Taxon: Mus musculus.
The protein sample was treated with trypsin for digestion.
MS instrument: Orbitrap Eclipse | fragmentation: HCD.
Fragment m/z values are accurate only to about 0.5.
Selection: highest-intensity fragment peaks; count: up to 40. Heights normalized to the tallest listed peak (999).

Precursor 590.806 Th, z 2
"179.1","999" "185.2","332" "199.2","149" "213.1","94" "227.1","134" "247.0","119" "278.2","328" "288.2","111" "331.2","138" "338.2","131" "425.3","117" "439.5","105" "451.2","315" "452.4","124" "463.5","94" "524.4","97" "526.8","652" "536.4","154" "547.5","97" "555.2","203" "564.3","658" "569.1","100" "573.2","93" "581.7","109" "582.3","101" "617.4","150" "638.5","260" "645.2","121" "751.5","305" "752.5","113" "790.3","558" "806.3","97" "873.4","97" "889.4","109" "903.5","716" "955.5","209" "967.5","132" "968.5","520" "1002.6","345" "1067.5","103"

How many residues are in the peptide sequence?
A total of 10 residues.

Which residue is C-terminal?
C = cysteine.

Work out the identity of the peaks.
179.1 y1; 278.2 y2; 617.4 y5; 555.2 y9(2+); 338.2 b3; 451.2 b4; 564.3 b5; 331.2 b6(2+); 790.3 b7; 903.5 b8; 1002.6 b9; 536.4 a5; 581.7 p-H2O(2+)

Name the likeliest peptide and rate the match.
AHEILPELVC[Carbamidomethyl] 99%